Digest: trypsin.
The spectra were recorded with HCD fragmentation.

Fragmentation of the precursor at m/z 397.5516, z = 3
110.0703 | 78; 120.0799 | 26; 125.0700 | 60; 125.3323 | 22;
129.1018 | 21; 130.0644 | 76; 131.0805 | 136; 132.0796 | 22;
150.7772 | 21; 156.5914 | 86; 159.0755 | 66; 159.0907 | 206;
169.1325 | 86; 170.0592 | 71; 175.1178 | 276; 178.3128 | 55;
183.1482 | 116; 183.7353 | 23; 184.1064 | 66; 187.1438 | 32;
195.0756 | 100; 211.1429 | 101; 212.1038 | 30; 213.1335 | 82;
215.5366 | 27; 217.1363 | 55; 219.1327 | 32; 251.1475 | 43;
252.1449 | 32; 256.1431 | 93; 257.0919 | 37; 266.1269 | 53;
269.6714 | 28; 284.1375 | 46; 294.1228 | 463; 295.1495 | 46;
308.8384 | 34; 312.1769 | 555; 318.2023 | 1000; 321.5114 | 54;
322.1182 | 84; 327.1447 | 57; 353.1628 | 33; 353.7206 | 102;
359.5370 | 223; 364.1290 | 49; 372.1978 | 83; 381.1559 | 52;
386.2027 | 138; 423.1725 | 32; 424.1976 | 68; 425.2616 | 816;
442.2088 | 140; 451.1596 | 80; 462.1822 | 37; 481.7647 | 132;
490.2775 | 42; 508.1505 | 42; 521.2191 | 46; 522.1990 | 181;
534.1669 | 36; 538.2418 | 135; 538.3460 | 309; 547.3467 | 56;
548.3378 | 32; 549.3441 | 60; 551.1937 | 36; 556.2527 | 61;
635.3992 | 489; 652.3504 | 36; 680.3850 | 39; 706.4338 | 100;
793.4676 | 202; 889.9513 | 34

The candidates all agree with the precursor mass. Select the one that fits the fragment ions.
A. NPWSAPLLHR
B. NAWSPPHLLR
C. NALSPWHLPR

A, namely NPWSAPLLHR.

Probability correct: 99%
Peak labels: 110.07 imm. H, 131.08 internal SA-CO, 156.59 y2^2, 159.08 internal SA, 159.09 imm. W, 175.12 y1, 183.15 internal PL-CO, 184.11 a2, 195.08 b2-NH3, 211.14 internal PL, 212.10 b2, 213.13 y3^2, 251.15 internal LH, 256.14 internal PW-CO, 269.67 y4^2, 284.14 internal PW, 295.15 y2-NH3, 312.18 y2, 318.20 y5^2, 353.72 y6^2, 359.54 y9^3, 381.16 b3-NH3, 425.26 y3, 442.21 internal PWSA, 481.76 y8-NH3^2, 490.28 y8^2, 538.24 b5-H2O, 538.35 y4, 556.25 b5, 635.40 y5, 706.43 y6, 793.47 y7